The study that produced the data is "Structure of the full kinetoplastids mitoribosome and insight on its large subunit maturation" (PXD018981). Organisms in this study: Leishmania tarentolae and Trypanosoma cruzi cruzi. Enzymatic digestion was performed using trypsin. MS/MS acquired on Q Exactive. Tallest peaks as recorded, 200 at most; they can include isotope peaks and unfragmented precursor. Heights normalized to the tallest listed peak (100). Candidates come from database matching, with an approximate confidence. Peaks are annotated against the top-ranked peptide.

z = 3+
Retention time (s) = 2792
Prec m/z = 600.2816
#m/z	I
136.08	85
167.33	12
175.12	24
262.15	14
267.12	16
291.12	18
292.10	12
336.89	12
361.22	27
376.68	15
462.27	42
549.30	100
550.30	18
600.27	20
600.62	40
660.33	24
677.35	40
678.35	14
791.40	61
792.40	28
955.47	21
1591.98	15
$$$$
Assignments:
- y1 +R, 175.12
- y2 +S, 262.15
- y3 +V, 361.22
- y4 +T, 462.27
- y5 +S, 549.30
- y6 +Q, 677.35
- y7 +N, 791.40
- y6-NH3, 660.33
- b3-H2O, 291.12
- b3-NH3, 292.10
- imm(Y), 136.08
- y5 isotope, 550.30
- y7 isotope, 792.40
Top hit: GNHNKYMYNQSTVSR, near certain, 99%
Modified residues: none; Formula: C75H115N25O25S; Error: +0.7 ppm; Cleavages seen: 7 of 14; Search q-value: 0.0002; Neutral mass: 1797.823 Da